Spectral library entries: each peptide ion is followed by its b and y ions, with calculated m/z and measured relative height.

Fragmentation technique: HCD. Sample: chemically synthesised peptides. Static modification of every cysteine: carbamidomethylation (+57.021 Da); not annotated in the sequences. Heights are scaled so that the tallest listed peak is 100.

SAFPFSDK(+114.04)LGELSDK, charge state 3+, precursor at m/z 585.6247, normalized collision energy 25
  147.113, 3 "y1"
  159.076, 11 "b2"
  175.090, 3 "y3++"
  262.140, 1 "y2"
  306.145, 10 "b3"
  349.172, 3 "y3"
  462.256, 4 "y4"
  502.275, 2 "y8++"
  559.788, 1 "y9++"
  591.298, 3 "y5"
  603.304, 2 "y10++"
  648.320, 17 "y6"
  676.838, 5 "y11++"
  725.365, 100 "y12++"
  761.404, 5 "y7"
  798.899, 32 "y13++"
  1003.542, 2 "y8"
  1205.601, 3 "y10"

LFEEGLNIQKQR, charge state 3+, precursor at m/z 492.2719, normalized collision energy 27
  175.119, 40 "y1"
  261.160, 49 "b2"
  303.178, 51 "y2"
  390.202, 20 "b3"
  393.733, 35 "y6++"
  450.275, 10 "y7++"
  478.785, 29 "y8++"
  519.245, 15 "b4"
  543.307, 31 "y9++"
  576.266, 32 "b5"
  607.828, 37 "y10++"
  681.362, 87 "y11++"
  689.350, 79 "b6"
  786.458, 100 "y6"
  899.542, 12 "y7"
  956.564, 36 "y8"
  1085.606, 15 "y9"

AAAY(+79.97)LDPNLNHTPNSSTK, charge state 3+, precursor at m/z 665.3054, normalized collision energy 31
  143.081, 27 "b2"
  147.113, 5 "y1"
  214.119, 11 "b3"
  248.160, 5 "y2"
  335.193, 2 "y3"
  422.225, 2 "y4"
  436.217, 3 "y8++"
  457.148, 10 "b4"
  493.239, 2 "y9++"
  549.781, 3 "y10++"
  570.232, 2 "b5"
  606.802, 4 "y11++"
  633.320, 26 "y6"
  655.328, 100 "y12++"
  685.259, 4 "b6"
  712.842, 22 "y13++"
  734.368, 13 "y7"
  769.384, 23 "y14++"
  871.427, 8 "y8"
  873.878, 1 "b16++"
  890.899, 16 "y15++"
  896.355, 1 "b8"
  926.417, 12 "y16++"
  985.470, 8 "y9"
  1098.554, 2 "y10"
  1309.650, 5 "y12"